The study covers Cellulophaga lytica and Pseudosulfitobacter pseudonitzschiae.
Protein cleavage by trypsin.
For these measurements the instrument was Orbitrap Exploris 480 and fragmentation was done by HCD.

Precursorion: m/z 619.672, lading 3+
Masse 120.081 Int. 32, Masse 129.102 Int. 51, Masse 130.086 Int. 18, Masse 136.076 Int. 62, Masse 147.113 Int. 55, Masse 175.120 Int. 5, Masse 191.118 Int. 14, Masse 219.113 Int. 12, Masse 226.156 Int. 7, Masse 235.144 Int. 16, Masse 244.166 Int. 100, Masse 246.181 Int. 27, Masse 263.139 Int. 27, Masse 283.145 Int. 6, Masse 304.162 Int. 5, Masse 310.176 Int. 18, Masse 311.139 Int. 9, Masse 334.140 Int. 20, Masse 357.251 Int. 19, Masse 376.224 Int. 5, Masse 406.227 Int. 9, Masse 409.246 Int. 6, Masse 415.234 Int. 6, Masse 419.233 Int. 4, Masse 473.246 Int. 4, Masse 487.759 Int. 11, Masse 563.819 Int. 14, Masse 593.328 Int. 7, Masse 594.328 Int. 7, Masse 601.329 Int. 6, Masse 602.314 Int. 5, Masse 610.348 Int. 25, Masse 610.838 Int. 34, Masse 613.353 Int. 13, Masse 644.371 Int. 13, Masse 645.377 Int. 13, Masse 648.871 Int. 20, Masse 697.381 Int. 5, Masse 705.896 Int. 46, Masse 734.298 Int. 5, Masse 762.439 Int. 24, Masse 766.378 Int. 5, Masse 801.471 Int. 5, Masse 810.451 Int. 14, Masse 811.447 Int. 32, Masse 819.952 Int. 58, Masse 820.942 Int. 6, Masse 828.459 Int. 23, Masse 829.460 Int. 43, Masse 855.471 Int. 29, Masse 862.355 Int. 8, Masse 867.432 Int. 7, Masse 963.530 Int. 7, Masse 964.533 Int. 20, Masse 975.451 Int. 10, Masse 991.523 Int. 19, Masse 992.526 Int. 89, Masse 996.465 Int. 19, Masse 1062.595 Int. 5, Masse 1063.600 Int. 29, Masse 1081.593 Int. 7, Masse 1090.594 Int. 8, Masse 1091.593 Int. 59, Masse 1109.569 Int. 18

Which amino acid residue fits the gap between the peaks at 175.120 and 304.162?
The residue matching the gap of 129.042 is glutamate (E), residue mass 129.043.

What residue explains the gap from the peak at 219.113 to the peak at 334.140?
The gap is 115.027, which matches aspartate (D), residue mass 115.027.

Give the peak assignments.
175.12 = y1 +R, 304.16 = y2 +E, 563.82 = y9^2, 613.35 = y10^2 +V, 648.87 = y11^2 +A, 705.90 = y12^2 +N, 762.44 = y13^2 +L, 819.95 = y14^2 +D, 855.47 = y15^2 +A, 219.11 = b2 +FA, 334.14 = b3 +D, 1081.59 = b10, 697.38 = y12-17^2, 811.45 = y14-17^2, 191.12 = a2, 120.08 = Imm-F

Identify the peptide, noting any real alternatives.
FADLNAVPRPSKKEER [0.99]
Further peaks fit a co-eluting peptide: RSIVTSPSYVK/2 at m/z 618.85, with 147.11 = y1, 246.18 = y2, 409.25 = y3, 593.33 = y5, 644.37 = b6, 828.46 = b8, 991.52 = b9, 1090.59 = b10